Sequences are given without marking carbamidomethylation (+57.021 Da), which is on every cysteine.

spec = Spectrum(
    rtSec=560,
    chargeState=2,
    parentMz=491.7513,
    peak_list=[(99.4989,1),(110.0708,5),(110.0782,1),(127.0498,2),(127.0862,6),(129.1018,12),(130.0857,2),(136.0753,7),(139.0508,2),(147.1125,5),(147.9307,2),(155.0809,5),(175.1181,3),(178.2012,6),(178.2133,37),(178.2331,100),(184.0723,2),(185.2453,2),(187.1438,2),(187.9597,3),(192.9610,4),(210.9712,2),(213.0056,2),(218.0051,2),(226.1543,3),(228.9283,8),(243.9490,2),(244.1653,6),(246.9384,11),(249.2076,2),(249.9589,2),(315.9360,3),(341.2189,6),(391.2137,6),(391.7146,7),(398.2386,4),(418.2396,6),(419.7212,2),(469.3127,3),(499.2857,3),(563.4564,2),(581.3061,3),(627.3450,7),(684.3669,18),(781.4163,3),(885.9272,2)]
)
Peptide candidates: {"GSGPGGATGPPK": "99%"}
Explained intensity: 26%; Order not fixed by the main ion series: G1-S2, G6-A7
Peak assignments: b2-H2O (127.05), y1-H2O (129.10), y1-NH3 (130.09), y1 (147.11), b3-H2O (184.07), y2-H2O (226.15), y2 (244.17), y3 (341.22), y9 2+ (391.21), y4 (398.24), y10 2+ (419.72), y5 (499.29), y7 (627.35), y8 (684.37), y9 (781.42)

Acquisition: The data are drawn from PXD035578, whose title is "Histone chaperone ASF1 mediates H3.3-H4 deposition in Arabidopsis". Derived from Arabidopsis thaliana. Sample conditions: strain: Col-0; method: IP-MS, 140 min gradient, Orbitrap. Proteins were subjected to digestion with trypsin. The method of fragmentation was HCD.